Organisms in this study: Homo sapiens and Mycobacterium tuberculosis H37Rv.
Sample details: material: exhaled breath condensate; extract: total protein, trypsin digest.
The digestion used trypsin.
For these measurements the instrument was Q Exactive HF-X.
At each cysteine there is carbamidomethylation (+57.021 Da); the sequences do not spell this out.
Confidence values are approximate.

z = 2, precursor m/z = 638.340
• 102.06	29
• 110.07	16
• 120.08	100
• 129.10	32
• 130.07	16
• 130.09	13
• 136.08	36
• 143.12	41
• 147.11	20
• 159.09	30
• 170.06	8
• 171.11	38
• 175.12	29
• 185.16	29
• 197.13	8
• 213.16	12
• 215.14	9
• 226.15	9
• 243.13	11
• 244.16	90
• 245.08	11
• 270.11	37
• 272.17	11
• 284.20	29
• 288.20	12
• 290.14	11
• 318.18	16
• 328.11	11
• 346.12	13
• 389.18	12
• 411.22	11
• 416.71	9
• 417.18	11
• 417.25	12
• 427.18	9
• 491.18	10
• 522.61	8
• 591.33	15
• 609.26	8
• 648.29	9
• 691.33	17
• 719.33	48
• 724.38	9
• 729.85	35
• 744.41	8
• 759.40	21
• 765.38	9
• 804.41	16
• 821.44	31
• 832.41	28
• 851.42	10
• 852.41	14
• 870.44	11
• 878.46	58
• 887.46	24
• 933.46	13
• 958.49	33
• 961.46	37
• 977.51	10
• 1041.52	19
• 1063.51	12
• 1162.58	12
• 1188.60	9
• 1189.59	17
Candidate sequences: {"LGFAQNDIELR": "firm"}
Chemical formula: C56H90N16O18
Monoisotopic mass: 1274.6619 Da
Source protein: Biotin-dependent 3-methylcrotonyl-coenzyme A carboxylase alpha1 subunit (accA1, P9WPQ3)
Position in protein: 323-333
Species: Mycobacterium tuberculosis
Precursor neutral mass: 1274.665 Da
Order not fixed by the main ion series: N6-I8
Ion assignments:
- y1 +R, 175.12
- y2 +L, 288.20
- y3 +E, 417.25
- y6 +NDI, 759.40
- y7 +Q, 887.46
- y8 +A, 958.49
- y10 +GF, 1162.58
- b2 +LG, 171.11
- b3 +F, 318.18
- y7-NH3, 870.44
- a2, 143.12
- imm. E, 102.06
- imm. F, 120.08
Probably co-isolated: GILVAPGDFYGPGGAQHVR/3 at m/z 637.67, with b3 284.20, y7 724.38, y8 821.44, y9 878.46, y10 1041.52, y11 1188.60